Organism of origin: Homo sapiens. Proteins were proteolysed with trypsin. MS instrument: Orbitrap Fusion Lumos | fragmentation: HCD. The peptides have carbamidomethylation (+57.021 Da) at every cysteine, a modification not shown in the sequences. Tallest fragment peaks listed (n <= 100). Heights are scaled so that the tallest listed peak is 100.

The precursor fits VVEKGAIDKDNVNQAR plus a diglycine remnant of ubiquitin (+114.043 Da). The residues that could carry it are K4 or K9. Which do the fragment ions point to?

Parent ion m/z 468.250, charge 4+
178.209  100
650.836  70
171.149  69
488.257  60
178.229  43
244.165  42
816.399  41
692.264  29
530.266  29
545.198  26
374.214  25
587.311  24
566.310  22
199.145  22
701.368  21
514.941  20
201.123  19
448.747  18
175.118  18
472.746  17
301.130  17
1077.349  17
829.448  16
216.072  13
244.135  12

The site of modification is K4; the peptide is VVEK[GG]GAIDKDNVNQAR. What is seen for y8(2+) at 472.746, y9(2+) at 530.266 and y12(2+) at 650.836 fits K4 and does not fit K9.

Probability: 98%
Identified fragments: y1 at 175.118, y3 at 374.214, y4 at 488.257, y6 at 701.368, y7 at 816.399, y8(2+) at 472.746, y9(2+) at 530.266, y12(2+) at 650.836, y13(3+) at 514.941, b2 at 199.145, a2 at 171.149